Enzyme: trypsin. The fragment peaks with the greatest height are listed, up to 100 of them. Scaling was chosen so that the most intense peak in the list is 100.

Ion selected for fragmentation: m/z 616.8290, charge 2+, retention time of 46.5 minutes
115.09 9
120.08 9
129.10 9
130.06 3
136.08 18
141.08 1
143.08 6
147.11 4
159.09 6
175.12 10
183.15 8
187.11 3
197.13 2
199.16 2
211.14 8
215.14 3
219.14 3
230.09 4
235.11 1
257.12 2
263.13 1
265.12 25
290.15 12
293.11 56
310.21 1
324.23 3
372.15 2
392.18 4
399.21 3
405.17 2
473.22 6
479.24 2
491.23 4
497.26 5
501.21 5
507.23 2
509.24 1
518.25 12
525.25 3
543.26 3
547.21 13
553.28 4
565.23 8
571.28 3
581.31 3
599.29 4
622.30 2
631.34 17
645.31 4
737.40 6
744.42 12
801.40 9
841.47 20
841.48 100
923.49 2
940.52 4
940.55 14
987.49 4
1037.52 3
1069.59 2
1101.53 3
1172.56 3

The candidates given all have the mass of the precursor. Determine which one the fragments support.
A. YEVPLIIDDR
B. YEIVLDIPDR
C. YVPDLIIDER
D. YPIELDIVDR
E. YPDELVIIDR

A fits best.

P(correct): 99%
Explained peaks:
y7+	841.48
b2+	293.11
a2+	265.12
Imm-Y	136.08
y5+	631.34
y8+	940.55
y2+	290.15
y6+	744.42
y1+	175.12
int PL	211.14
b3+	392.18
int PLI	324.23
y3+	405.17
y9+	1069.59
int VP	197.13
int VPL	310.21
Apparently also in the isolation window: AANDSFAANWGVM[+15.9949]VSHR (3+, m/z 616.95): b3+ 257.12, b4+ 372.15, y3+ 399.21, y5+ 645.31, y7+ 801.40, y8+ 987.49, y9+ 1101.53